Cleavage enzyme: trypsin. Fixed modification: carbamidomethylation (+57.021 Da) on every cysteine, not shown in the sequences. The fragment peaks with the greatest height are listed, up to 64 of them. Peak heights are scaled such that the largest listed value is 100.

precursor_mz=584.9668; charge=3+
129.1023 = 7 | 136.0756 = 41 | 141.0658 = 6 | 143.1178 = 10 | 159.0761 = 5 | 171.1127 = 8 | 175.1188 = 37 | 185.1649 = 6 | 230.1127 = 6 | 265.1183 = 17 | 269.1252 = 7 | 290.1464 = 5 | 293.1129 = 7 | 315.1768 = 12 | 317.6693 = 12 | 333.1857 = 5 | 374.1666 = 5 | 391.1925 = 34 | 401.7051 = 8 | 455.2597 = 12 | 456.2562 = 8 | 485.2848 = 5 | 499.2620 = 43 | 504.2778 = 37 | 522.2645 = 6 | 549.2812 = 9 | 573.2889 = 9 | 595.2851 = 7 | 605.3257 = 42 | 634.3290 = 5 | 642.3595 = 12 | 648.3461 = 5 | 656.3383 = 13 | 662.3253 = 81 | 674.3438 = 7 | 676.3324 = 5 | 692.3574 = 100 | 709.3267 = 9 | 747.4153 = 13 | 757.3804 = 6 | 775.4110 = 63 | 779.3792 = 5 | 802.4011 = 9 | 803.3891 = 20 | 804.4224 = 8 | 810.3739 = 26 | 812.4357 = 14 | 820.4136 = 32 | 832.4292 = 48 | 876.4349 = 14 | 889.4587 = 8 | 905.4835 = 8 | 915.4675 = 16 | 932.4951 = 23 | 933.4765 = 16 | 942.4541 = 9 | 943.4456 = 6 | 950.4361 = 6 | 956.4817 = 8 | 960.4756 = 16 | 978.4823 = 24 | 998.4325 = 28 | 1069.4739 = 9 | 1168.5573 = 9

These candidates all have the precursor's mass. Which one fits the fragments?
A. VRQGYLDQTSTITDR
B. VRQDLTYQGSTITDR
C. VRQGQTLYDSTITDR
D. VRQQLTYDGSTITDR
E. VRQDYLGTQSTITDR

E
Matched b and y ions by option: 8 for A, 7 for B, 6 for C, 6 for D and 13 for E.

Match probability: 99%
Ions assigned: 136.0756 immonium Y, 141.0658 internal GT-18, 159.0761 internal GT, 175.1188 y1, 230.1127 internal TQ, 290.1464 y2, 374.1666 y3-17, 391.1925 y3, 401.7051 y7-18^2, 499.2620 b4, 504.2778 y4, 522.2645 b9-18^2, 605.3257 y5, 634.3290 a5, 662.3253 b5, 674.3438 y6-18, 676.3324 y12-18^2, 692.3574 y6, 747.4153 a6, 775.4110 b6, 802.4011 y7-18, 803.3891 y7-17, 820.4136 y7, 832.4292 b7, 905.4835 a8, 915.4675 b8-18, 933.4765 b8, 960.4756 y9-18, 978.4823 y9
Likely co-fragmented peptide: VAGMTNFDSAR, charge 2, m/z 584.77; its peaks: 171.1127 b2, 333.1857 y3, 595.2851 y5, 709.3267 y6, 810.3739 y7, 998.4325 y9, 1069.4739 y10